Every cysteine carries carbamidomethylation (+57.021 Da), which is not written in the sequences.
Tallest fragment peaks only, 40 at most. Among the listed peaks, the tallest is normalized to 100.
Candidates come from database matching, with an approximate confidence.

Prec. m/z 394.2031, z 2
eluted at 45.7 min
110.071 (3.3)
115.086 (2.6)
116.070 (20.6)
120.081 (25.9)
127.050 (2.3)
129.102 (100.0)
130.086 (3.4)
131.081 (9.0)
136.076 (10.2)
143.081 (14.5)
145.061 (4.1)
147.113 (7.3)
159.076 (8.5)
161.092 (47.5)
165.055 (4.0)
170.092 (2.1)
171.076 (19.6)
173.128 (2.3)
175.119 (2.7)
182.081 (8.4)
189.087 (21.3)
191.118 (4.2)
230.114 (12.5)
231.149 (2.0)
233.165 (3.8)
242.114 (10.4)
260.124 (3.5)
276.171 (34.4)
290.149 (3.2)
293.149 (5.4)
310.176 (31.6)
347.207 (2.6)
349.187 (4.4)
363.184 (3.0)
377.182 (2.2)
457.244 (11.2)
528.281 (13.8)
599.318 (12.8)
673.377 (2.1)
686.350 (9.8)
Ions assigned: 182.081 (y1+), 310.176 (y2+), 457.244 (y3+), 528.281 (y4+), 599.318 (y5+), 686.350 (y6+), 189.087 (b2+), 260.124 (b3+), 293.149 (y2-NH3+), 171.076 (b2-H2O+), 242.114 (b3-H2O+), 161.092 (a2+), 115.086 (AA-CO internal), 131.081 (SA-CO internal), 143.081 (AA internal), 159.076 (SA internal), 230.114 (SAA internal), 276.171 (FK internal), 290.149 (AAF internal), 347.207 (AFK internal), 377.182 (SAAF internal), 120.081 (imm(F)), 136.076 (imm(Y))
Best match: TSAAFKY (0.99)
Modifications: none; Elemental formula: C37H54N8O11; Error: +0.6 ppm; Share of listed intensity explained: 65%; Measured neutral mass: 786.392 Da

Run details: The sample was digested using trypsin. The instrument in this experiment was Orbitrap Exploris 480; ions were fragmented by HCD.